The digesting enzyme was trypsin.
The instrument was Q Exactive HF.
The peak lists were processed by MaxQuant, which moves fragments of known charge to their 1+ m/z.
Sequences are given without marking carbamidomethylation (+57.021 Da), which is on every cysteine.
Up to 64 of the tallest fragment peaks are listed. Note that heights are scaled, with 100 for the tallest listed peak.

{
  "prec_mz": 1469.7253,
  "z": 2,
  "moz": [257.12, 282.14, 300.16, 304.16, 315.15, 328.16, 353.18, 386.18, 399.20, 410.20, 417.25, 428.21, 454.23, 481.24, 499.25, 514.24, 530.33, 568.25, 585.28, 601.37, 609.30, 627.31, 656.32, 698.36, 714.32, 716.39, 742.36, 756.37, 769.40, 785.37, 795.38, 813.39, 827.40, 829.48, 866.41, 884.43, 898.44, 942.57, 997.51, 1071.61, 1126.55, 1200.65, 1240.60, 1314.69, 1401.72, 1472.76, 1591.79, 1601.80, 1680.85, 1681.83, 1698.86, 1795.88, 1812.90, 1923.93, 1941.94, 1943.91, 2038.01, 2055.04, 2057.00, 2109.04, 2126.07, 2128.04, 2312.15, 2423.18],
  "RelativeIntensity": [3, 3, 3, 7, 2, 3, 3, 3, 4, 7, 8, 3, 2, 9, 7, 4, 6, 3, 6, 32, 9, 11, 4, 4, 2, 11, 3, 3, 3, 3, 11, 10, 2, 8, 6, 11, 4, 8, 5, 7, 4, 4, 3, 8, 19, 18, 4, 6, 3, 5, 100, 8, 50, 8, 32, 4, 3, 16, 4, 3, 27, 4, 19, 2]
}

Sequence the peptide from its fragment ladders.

The precursor m/z of 1469.7253 at charge 2+ translates to a neutral mass of 2937.436 Da.

For the y series, read from the C-terminus and start from water plus a proton (19.018):
y2 304.16: +285.14 = a gap that could be E + R, or V + W
y3 417.25: +113.09 = L/I
y4 530.33: +113.08 = L/I
y5 601.37: +71.04 = A
y6 716.39: +115.02 = D
y7 829.48: +113.09 = L/I
y8 942.57: +113.09 = L/I
y9 1071.61: +129.04 = E
y10 1200.65: +129.04 = E
y11 1314.69: +114.04 = N
y12 1401.72: +87.03 = S
y13 1472.76: +71.04 = A
y14 1601.80: +129.04 = E
y15 1698.86: +97.06 = P
y16 1812.90: +114.04 = N
y17 1941.94: +129.04 = E
y18 2055.04: +113.10 = L/I
y19 2126.07: +71.03 = A
y20 2312.15: +186.08 = W
From the last y ion to the intact peptide (MH+): 626.29 = an open gap

b fragments, read from the N-terminus, starting with one proton (1.007):
b 300.16: +299.15 = a gap that could be L/I + W
b 428.21: +128.05 = a gap that could be Q, or A + G
b 499.25: +71.04 = A
b 627.31: +128.06 = Q
b 813.39: +186.08 = W
b 884.43: +71.04 = A
b 997.51: +113.08 = L/I
b 1126.55: +129.04 = E
b 1240.60: +114.05 = N

Result: [299.15][128.05]AQWALENPEASNEELLDALL[285.14], incomplete where a mass is shown. I and L are not distinguished.

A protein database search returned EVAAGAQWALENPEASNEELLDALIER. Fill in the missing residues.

299.15: EVA, 299.148 by calculation
128.05: AG, 128.059 by calculation
285.14: ER, 285.144 by calculation
The peptide's calculated mass is 2937.436 Da.

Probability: 99%
Explained peaks:
| m/z | ion |
|---|---|
| 304.16 | y_2 |
| 417.25 | y_3 |
| 530.33 | y_4 |
| 601.37 | y_5 |
| 716.39 | y_6 |
| 829.48 | y_7 |
| 942.57 | y_8 |
| 1071.61 | y_9 |
| 1200.65 | y_10 |
| 1314.69 | y_11 |
| 1401.72 | y_12 |
| 1472.76 | y_13 |
| 1601.80 | y_14 |
| 1698.86 | y_15 |
| 1812.90 | y_16 |
| 1941.94 | y_17 |
| 2055.04 | y_18 |
| 2126.07 | y_19 |
| 2312.15 | y_20 |
| 300.16 | b_3 |
| 428.21 | b_5 |
| 499.25 | b_6 |
| 627.31 | b_7 |
| 813.39 | b_8 |
| 884.43 | b_9 |
| 997.51 | b_10 |
| 1126.55 | b_11 |
| 1240.60 | b_12 |
| 1680.85 | y_15-H2O |
| 1681.83 | y_15-NH3 |
| 1795.88 | y_16-NH3 |
| 898.44 | y_16-NH3^2 |
| 1923.93 | y_17-H2O |
| 2038.01 | y_18-NH3 |
| 2109.04 | y_19-NH3 |
| 2423.18 | y_21-NH3 |
| 282.14 | b_3-H2O |
| 353.18 | b_4-H2O |
| 410.20 | b_5-H2O |
| 481.24 | b_6-H2O |
| 609.30 | b_7-H2O |
| 795.38 | b_8-H2O |
| 866.41 | b_9-H2O |
| 257.12 | internal-GAQ |
| 315.15 | internal-QW |
| 328.16 | internal-AGAQ |
| 386.18 | internal-AQW |
| 454.23 | internal-LENP |